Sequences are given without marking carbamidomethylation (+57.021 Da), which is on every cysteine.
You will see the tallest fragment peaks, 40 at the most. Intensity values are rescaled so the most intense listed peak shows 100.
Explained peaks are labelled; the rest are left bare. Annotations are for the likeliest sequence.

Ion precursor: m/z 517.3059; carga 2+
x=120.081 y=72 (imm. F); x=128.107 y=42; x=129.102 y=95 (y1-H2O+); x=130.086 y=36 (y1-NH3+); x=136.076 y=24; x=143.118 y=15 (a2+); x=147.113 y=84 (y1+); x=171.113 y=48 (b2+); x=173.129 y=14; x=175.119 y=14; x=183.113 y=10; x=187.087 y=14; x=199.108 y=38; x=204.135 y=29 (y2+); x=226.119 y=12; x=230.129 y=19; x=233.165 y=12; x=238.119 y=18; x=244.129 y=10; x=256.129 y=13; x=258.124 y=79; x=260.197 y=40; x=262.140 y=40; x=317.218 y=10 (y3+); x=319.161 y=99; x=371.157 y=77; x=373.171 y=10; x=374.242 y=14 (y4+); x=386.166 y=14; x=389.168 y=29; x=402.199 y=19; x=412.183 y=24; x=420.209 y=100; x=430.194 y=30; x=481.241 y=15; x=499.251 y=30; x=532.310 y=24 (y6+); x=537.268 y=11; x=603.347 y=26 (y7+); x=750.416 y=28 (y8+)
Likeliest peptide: LGIFAGTGIGK - high, 99%
Mods: none
Calculated monoisotopic mass: 1032.5968 Da
Bond coverage: 8 of 10
Protein match: Flagellum-specific ATP synthase (fliI, Q73ND7)
Residues whose order the peaks leave open: L1-G2, G6-T7

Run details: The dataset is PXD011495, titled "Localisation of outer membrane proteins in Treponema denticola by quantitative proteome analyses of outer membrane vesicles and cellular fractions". The sample was sourced from Treponema denticola ATCC 35405. Protease for the digest: trypsin. MS instrument: Q Exactive | fragmentation: HCD.